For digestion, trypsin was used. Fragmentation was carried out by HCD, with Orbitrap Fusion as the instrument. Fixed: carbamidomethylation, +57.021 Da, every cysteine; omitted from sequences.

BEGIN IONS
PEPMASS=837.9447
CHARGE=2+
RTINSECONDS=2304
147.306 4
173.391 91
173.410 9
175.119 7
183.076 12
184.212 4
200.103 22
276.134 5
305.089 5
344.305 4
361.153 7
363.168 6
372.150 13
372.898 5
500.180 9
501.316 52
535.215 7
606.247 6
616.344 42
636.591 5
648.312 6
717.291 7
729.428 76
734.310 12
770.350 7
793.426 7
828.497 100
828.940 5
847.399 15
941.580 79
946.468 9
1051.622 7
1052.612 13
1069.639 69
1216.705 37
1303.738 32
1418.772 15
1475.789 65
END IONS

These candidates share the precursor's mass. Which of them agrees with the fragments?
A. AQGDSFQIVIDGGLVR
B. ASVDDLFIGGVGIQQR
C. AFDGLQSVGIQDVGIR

Candidate A. Matched b and y ion counts: 17 for A, 1 for B and 1 for C.

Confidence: firm, 99%
Peaks accounted for: 828.50 is y8; 941.58 is y9; 729.43 is y7; 1069.64 is y10; 1475.79 is y14; 501.32 is y5; 616.34 is y6; 1216.71 is y11; 1303.74 is y12; 200.10 is b2; 847.40 is b8; 1418.77 is y13; 1052.61 is y10-NH3; 372.15 is b4; 183.08 is b2-NH3; 734.31 is b7; 946.47 is b9; 175.12 is y1; 717.29 is b7-NH3; 1051.62 is y10-H2O; 793.43 is y15-H2O++; 606.25 is b6; 363.17 is int. SFQ; 828.94 is p-H2O++; 276.13 is int. FQ